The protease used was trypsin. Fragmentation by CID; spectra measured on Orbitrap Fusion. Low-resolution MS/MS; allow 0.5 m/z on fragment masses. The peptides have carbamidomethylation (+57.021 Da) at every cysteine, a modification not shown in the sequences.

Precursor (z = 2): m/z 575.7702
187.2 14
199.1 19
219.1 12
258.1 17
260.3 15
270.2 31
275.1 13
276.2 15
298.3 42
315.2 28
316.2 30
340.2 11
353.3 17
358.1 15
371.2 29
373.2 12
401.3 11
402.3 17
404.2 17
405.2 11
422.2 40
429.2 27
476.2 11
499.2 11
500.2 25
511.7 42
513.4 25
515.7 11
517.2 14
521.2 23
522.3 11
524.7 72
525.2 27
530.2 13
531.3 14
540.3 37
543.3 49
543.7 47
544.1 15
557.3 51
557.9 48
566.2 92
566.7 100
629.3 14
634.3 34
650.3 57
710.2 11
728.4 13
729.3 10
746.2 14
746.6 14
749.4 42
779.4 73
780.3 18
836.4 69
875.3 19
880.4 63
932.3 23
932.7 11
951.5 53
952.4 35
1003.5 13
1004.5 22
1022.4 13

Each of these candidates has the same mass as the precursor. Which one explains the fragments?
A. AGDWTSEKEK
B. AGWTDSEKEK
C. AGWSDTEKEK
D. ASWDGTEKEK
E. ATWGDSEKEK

AGWSDTEKEK (C).

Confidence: confident
Fragment matches:
258.1  y2-H2O
276.2  y2
315.2  b3
402.3  b4
404.2  y3
499.2  b5-H2O
511.7  y8(2+)
517.2  b5
540.3  y9(2+)
566.7  prec-H2O(2+)
634.3  y5
749.4  y6
836.4  y7
875.3  b8
1004.5  b9
1022.4  y8